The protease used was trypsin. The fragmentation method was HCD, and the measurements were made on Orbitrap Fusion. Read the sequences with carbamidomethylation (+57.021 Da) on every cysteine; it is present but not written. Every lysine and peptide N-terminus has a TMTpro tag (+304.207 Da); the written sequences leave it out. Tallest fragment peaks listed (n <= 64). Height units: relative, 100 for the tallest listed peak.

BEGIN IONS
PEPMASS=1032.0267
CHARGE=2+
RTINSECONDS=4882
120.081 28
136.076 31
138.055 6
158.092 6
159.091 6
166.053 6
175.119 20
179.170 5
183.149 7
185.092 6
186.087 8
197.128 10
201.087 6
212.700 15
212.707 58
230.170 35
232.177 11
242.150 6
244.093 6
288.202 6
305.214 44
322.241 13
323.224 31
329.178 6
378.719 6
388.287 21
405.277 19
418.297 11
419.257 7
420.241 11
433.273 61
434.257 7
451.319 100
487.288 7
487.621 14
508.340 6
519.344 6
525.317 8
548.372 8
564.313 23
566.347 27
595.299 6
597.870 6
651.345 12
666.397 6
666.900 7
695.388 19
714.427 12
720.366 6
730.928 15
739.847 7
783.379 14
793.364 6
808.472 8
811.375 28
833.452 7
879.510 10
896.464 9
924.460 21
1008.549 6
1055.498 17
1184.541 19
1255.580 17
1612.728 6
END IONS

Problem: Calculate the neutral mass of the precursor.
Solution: First m/z − 1.00728, then × 2: 2062.039 Da.

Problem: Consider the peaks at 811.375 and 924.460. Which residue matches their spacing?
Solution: Gap 113.085: leucine or isoleucine (L/I), residue mass 113.084.

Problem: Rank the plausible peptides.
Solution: QMSCLMEALEDK
Posterior probability: 0.99

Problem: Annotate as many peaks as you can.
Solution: 201.087 -> int. EA, 305.214 -> whole tag, 405.277 -> a1, 433.273 -> b1, 451.319 -> y1, 564.313 -> b2, 566.347 -> y2, 651.345 -> b3, 695.388 -> y3, 783.379 -> a4, 793.364 -> b4-H2O, 808.472 -> y4, 811.375 -> b4, 879.510 -> y5, 896.464 -> a5, 924.460 -> b5, 1008.549 -> y6, 1055.498 -> b6, 1184.541 -> b7, 1255.580 -> b8, 1612.728 -> b11

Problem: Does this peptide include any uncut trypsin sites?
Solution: It has none.

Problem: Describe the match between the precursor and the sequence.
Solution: -0.3 ppm, based on a calculated m/z of 1032.0270.

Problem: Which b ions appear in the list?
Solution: b1, b2, b3, b4, b5, b6, b7, b8 and b11.